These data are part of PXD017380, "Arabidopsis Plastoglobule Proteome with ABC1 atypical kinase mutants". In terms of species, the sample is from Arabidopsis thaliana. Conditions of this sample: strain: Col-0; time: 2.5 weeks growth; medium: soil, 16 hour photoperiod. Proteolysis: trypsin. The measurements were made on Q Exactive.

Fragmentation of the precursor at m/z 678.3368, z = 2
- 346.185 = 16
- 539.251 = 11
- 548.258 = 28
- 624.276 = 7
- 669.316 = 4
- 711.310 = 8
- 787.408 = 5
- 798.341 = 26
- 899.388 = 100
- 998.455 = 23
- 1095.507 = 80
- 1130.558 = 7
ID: FIPVTSSYDGNR
Chance of being right: 0.99
Theoretical neutral mass: 1354.6517 Da
Matched intensity: 95%
Bonds covered: 7 of 11
Measured neutral mass: 1354.659 Da
Annotated peaks:
- y3, 346.185
- y5, 624.276
- y6, 711.310
- y7, 798.341
- y8, 899.388
- y9, 998.455
- y10, 1095.507
- y10²⁺, 548.258
- y10-H2O²⁺, 539.251